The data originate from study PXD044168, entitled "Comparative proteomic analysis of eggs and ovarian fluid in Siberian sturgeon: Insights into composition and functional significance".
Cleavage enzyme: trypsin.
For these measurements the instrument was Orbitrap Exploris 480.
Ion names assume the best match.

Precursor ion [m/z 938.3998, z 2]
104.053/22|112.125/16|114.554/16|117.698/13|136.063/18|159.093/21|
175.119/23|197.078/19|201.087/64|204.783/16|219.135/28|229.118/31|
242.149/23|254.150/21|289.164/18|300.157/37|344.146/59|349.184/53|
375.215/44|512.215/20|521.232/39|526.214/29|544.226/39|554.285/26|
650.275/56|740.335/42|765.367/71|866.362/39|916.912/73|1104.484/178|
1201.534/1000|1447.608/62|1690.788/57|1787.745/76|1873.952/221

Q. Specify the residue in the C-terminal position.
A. The residue is arginine (R).

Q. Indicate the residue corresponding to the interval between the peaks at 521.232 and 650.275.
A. With a residue mass of 129.043, glutamate (E) matches the gap of 129.043.

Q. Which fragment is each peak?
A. immonium M at 104.053 | y1 at 175.119 | b2 at 201.087 | internal VE at 229.118 | b3 at 300.157 | internal VED at 344.146 | y3 at 349.184 | y5 at 521.232 | b5-H2O at 526.214 | b5 at 544.226 | y6 at 650.275 | y10 at 1104.484 | y11 at 1201.534 | y13 at 1447.608

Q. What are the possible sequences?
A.
1) EAVEDMPPLEDEGDSSR	99%

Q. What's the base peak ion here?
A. The ion y11 accounts for m/z 1201.534: the last 11 residues (PPLEDEGDSSR), charge 1+.